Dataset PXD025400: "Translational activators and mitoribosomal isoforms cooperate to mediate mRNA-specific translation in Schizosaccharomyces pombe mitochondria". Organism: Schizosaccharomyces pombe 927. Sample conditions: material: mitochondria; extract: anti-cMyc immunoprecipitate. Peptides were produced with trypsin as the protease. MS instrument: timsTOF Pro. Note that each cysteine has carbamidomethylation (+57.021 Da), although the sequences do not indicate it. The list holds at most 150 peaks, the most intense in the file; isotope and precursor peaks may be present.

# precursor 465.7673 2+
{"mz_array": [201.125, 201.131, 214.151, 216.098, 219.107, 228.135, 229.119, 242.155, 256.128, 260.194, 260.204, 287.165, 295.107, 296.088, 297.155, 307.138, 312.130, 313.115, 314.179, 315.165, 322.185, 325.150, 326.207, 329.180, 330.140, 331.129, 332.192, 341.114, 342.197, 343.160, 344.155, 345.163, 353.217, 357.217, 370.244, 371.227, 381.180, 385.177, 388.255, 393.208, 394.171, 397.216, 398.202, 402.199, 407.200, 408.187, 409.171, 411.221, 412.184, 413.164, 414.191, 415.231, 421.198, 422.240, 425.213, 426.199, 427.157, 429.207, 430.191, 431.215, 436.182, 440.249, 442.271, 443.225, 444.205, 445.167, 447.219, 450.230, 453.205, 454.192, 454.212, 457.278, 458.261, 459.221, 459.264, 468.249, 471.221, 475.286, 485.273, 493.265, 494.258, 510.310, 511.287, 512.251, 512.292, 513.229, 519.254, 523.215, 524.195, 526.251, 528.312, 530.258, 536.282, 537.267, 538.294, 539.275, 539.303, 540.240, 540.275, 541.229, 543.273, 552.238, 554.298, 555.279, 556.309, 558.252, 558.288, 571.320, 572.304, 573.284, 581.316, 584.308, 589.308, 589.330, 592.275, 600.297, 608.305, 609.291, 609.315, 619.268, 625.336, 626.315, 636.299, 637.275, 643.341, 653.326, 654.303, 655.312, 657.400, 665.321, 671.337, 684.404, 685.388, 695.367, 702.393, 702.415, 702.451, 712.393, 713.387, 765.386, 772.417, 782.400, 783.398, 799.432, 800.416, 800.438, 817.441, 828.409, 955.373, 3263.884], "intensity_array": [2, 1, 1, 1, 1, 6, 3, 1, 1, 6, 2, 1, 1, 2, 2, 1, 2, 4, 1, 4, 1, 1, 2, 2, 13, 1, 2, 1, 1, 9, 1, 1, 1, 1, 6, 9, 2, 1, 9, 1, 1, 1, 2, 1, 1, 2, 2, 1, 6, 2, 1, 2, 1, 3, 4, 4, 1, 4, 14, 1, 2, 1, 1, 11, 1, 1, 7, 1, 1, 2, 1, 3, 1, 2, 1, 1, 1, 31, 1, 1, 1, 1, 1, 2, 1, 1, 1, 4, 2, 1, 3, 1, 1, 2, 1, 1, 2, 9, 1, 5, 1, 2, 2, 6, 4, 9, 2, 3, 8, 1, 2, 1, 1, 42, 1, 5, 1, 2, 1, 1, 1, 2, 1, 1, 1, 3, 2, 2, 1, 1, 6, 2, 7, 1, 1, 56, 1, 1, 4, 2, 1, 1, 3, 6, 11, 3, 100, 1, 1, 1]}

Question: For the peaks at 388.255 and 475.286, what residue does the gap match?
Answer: The two peaks differ by 87.031; this matches serine (S), residue mass 87.032.

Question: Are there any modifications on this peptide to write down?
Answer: No modifications to list.

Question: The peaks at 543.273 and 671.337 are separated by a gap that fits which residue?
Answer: The spacing of 128.064 matches glutamine (Q), whose residue mass is 128.059.

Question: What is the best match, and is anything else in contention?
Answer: IDLNSQLK
Reliability: 99%

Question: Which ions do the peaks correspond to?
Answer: 260.194 = y2; 388.255 = y3; 475.286 = y4; 589.330 = y5; 702.415 = y6; 817.441 = y7; 229.119 = b2; 543.273 = b5; 671.337 = b6; 370.244 = y3-18; 371.227 = y3-17; 457.278 = y4-18; 458.261 = y4-17; 571.320 = y5-18; 572.304 = y5-17; 684.404 = y6-18; 685.388 = y6-17; 799.432 = y7-18; 800.416 = y7-17; 526.251 = b5-17; 653.326 = b6-18; 654.303 = b6-17; 201.125 = a2; 643.341 = a6; 216.098 = internal SQ; 228.135 = internal LN; 297.155 = internal LNS-18; 312.130 = internal NSQ-18; 315.165 = internal LNS; 329.180 = internal SQL; 330.140 = internal NSQ; 343.160 = internal DLN; 430.191 = internal DLNS; 443.225 = internal LNSQ; 655.312 = b6-17 M+1; 800.438 = y7-18 M+1